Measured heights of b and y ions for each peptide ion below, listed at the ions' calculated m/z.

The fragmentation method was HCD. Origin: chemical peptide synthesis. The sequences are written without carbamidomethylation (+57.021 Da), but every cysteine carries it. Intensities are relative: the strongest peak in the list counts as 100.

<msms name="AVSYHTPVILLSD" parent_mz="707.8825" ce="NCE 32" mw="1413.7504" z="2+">
<x>134.045 171.113 221.077 258.145 334.161 428.222 447.245 484.764 541.306 558.267 659.315 756.367 855.436 968.520 1081.604 1194.688</x>
<ab>11 7 74 2 14 7 3 13 7 14 69 4 53 100 70 9</ab>
<annotation>"y1" "b2" "y2" "b3" "y3" "b8++" "y4" "b9++" "b10++" "b5" "b6" "b7" "b8" "b9" "b10" "b11"</annotation>
</msms>

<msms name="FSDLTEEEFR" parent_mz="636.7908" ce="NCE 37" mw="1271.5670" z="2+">
<x>175.119 235.108 322.187 350.135 451.230 463.219 563.257 564.266 580.273 709.315 810.363 923.447 1038.474 1125.506</x>
<ab>33 19 54 45 20 1 4 1 37 44 100 46 50 38</ab>
<annotation>"y1" "b2" "y2" "b3" "y3" "b4" "y9++" "b5" "y4" "y5" "y6" "y7" "y8" "y9"</annotation>
</msms>

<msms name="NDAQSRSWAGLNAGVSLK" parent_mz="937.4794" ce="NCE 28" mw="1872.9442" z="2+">
<x>147.113 260.197 347.229 446.297 503.319 574.356 650.805 686.324 688.399 714.834 759.338 764.369 787.426 807.885 822.944 858.504 945.417 1016.454 1073.476 1186.560 1300.603 1371.640 1527.730</x>
<ab>19 16 52 4 20 12 11 19 15 18 5 7 6 4 100 21 17 25 6 25 14 15 17</ab>
<annotation>"y1" "y2" "y3" "y4" "y5" "y6" "b12++" "b13++" "y7" "b14++" "b7" "b15++" "y15++" "b16++" "y16++" "y9" "b8" "b9" "b10" "b11" "b12" "b13" "b15"</annotation>
</msms>